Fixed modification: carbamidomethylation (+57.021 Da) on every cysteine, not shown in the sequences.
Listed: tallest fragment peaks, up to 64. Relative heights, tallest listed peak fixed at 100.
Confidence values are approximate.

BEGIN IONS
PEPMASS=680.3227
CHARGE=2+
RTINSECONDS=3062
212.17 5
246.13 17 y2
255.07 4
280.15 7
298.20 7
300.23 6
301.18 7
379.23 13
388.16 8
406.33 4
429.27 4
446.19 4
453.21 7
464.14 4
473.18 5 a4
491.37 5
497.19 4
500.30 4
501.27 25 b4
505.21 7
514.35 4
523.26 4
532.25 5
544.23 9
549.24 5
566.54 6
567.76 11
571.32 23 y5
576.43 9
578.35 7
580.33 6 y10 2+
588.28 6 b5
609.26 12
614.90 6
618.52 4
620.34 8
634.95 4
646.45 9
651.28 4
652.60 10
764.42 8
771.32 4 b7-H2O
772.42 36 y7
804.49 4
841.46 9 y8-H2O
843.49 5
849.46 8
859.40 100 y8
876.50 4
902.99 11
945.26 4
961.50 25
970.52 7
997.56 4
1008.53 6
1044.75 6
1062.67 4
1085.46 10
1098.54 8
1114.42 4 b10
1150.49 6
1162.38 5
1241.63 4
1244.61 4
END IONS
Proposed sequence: [+42.0106]-SAYHSSNPVEAR (prob. 90%)
PTMs: acetylation on the N-terminus; Elemental formula: C57H86N18O21; Intensity explained: 40%

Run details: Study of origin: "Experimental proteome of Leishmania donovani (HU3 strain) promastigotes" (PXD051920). The sample derives from Leishmania donovani. Proteins were digested with trypsin. Instrument: LTQ Orbitrap Velos. Fragment m/z values are accurate only to about 0.5.